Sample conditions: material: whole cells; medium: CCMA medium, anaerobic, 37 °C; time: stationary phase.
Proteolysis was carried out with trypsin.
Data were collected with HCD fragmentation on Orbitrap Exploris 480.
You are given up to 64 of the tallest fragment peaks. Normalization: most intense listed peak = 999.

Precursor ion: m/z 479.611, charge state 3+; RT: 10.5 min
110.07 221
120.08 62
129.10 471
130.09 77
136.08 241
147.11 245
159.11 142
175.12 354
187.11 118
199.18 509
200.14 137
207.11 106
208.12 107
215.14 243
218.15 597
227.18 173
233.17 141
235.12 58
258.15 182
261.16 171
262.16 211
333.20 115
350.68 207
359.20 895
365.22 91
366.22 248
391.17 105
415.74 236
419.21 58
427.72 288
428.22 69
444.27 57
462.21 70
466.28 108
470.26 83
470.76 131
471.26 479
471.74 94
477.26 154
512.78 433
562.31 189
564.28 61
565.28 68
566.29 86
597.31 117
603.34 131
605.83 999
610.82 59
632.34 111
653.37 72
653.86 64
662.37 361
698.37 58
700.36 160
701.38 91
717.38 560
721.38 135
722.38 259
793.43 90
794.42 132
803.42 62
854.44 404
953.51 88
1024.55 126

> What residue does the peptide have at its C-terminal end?
It is arginine (R).

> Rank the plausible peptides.
ILSVAVHNHYKR
Estimated confidence: 99%

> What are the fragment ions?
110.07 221 imm. H
120.08 62 ?
129.10 471 ?
130.09 77 ?
136.08 241 imm. Y
147.11 245 ?
159.11 142 internal SV-CO
175.12 354 y1
187.11 118 internal SV
199.18 509 a2
200.14 137 ?
207.11 106 ?
208.12 107 ?
215.14 243 ?
218.15 597 ?
227.18 173 b2
233.17 141 ?
235.12 58 ?
258.15 182 internal SVA
261.16 171 ?
262.16 211 ?
333.20 115 ?
350.68 207 y5-NH3^2
359.20 895 y5^2
365.22 91 ?
366.22 248 ?
391.17 105 ?
415.74 236 ?
419.21 58 y6-NH3^2
427.72 288 y6^2
428.22 69 ?
444.27 57 ?
462.21 70 ?
466.28 108 y3
470.26 83 ?
470.76 131 ?
471.26 479 ?
471.74 94 ?
477.26 154 y7^2
512.78 433 y8^2
562.31 189 y9^2
564.28 61 ?
565.28 68 ?
566.29 86 ?
597.31 117 y10-NH3^2
603.34 131 y4
605.83 999 y10^2
610.82 59 ?
632.34 111 ?
653.37 72 y11-H2O^2
653.86 64 y11-NH3^2
662.37 361 y11^2
698.37 58 ?
700.36 160 y5-NH3
701.38 91 ?
717.38 560 y5
721.38 135 ?
722.38 259 ?
793.43 90 ?
794.42 132 ?
803.42 62 ?
854.44 404 y6
953.51 88 y7
1024.55 126 y8

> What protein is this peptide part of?
ATP-dependent Clp protease ATP-binding subunit ClpX (clpX, Q72CE7, Nitratidesulfovibrio vulgaris), residues 84 to 95.

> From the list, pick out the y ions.
y1, y3, y4, y5, y6, y7, y8, y9, y10 and y11.